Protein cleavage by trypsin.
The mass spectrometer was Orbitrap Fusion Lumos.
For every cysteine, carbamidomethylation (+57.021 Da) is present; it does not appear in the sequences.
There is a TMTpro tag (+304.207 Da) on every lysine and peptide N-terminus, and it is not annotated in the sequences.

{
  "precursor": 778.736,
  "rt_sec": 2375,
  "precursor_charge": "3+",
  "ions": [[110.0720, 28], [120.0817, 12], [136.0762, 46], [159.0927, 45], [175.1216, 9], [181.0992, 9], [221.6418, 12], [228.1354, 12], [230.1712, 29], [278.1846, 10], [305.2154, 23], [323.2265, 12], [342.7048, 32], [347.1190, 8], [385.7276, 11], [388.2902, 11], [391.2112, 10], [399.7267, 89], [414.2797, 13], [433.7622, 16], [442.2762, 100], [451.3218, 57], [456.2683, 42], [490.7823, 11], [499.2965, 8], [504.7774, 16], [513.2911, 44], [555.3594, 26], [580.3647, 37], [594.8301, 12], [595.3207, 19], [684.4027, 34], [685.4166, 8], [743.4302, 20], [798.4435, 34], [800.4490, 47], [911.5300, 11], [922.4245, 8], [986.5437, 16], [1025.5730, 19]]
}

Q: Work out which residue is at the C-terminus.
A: Lysine [K].

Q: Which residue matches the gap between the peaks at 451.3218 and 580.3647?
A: The gap is 129.0429, which matches glutamate (E), residue mass 129.0426.

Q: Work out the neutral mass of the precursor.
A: By the relation M = (m/z − 1.00728) × 3, M is 2333.186 Da.

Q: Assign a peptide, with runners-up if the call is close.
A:
  HLENLNYCWGYEK | 99%

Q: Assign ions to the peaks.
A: 110.07 = imm H; 136.08 = imm Y; 159.09 = imm W; 221.64 = b1^2; 228.14 = internal NL; 278.18 = b2^2; 305.22 = tag ion; 342.70 = b3^2; 347.12 = internal CW; 391.21 = b4-NH3^2; 399.73 = b4^2; 414.28 = a1; 442.28 = b1; 451.32 = y1; 456.27 = b5^2; 504.78 = b6-NH3^2; 513.29 = b6^2; 555.36 = b2; 580.36 = y2; 684.40 = b3; 743.43 = y3; 798.44 = b4; 800.45 = y4; 911.53 = b5; 1025.57 = b6

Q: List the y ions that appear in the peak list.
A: y1, y2, y3 and y4.